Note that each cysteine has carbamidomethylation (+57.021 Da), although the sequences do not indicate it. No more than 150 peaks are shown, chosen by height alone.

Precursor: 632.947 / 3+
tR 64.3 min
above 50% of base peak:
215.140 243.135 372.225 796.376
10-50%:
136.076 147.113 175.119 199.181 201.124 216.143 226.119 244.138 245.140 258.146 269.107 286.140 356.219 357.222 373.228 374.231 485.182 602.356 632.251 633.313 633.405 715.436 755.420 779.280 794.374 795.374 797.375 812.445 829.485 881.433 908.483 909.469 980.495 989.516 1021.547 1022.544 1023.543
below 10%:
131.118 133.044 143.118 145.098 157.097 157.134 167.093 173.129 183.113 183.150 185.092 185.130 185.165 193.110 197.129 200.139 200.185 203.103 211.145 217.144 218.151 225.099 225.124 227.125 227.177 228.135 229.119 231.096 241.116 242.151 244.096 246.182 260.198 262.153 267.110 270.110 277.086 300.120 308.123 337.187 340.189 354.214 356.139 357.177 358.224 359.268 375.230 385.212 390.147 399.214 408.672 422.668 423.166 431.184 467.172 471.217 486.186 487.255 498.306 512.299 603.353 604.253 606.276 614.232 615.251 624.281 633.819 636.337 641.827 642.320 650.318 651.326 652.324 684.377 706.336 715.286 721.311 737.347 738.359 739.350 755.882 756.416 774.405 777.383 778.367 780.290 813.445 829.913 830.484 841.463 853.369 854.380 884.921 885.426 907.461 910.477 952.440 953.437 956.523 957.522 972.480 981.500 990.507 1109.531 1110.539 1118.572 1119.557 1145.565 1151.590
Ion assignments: 147.113 y1 +K, 246.182 y2 +V, 359.268 y3 +L, 602.356 y5 +NE, 715.436 y6 +L, 829.485 y7 +N, 989.516 y8 +C, 1118.572 y9 +E, 269.107 b2 +HM, 356.139 b3 +S, 485.182 b4 +E, 779.280 b6 +FM[+15.9949], 390.147 b6 2+, 812.445 y7-NH3, 972.480 y8-NH3, 624.281 y10-H2O 2+, 467.172 b4-H2O, 614.232 b5-H2O, 715.286 b6-CH4SO, 241.116 a2, 133.044 immonium C(cam), 270.110 b2 isotope, 486.186 b4 isotope, 780.290 b6 isotope, 813.445 y7-NH3 isotope, 830.484 y7 isotope
Call: HMSEFM[+15.9949]ECNLNELVK 99%
Calculated monoisotopic mass: 1895.8216 Da | Intensity explained: 15%
Apparently also in the isolation window: IELLGSYDPQK, charge 2, m/z 631.83; its peaks: 243.135 b2, 356.219 b3, 372.225 y3, 487.255 y4, 650.318 y5, 737.347 y6, 794.374 y7, 907.461 y8

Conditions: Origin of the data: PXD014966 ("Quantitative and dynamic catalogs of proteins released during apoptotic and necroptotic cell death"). The sample analysed here came from Homo sapiens. Recorded for this sample: time: 3 h; method: label-free. The digestion used trypsin. MS2 fragmentation method: HCD.